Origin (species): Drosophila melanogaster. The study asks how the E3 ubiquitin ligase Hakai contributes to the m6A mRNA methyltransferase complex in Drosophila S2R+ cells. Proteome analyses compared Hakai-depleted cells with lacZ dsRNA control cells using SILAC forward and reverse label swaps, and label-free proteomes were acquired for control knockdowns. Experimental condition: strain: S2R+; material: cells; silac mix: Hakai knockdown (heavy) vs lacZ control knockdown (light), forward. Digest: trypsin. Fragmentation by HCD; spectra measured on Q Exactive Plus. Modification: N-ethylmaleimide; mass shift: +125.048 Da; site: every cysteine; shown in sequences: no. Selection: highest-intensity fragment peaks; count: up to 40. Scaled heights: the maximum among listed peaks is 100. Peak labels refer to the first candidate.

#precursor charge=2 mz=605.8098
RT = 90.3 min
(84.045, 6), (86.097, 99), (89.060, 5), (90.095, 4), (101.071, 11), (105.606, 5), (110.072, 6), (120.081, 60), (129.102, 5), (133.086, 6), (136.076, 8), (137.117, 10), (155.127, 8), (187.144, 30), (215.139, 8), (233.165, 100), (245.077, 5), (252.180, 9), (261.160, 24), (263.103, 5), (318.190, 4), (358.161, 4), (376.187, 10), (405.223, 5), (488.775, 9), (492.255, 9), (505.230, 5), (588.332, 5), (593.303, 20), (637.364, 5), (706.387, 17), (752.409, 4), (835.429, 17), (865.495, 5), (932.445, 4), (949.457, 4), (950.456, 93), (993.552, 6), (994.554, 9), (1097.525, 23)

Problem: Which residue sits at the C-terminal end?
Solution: Lysine, written K.

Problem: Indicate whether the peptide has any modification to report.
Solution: Yes. To be listed: a heavy SILAC label on K10.

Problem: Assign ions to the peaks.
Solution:
y1 +K[+8.0142]	155.127
y2 +Y	318.190
y3 +S	405.223
y4 +S	492.255
y5 +T	593.303
y6 +L	706.387
y7 +E	835.429
y8 +D	950.456
y9 +F	1097.525
b2 +LF	261.160
b3 +D	376.187
b4 +E	505.230
y1-H2O	137.117
y8-H2O	932.445
a2	233.165
int(LT-CO)	187.144
int(LT)	215.139
int(DE)	245.077
int(FD)	263.103
int(DEL)	358.161
immonium E-H2O	84.045
immonium L/I	86.097
immonium F	120.081
immonium Y	136.076

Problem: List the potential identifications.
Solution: LFDELTSSYK[+8.0142] 99%

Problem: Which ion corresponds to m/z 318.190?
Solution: The ion observed at m/z 318.190 is y2. It represents the last 2 residues (YK), charge 1+.

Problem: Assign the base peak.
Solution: That's a2 at m/z 233.165, in other words the first 2 residues (LF), charge 1+, minus CO.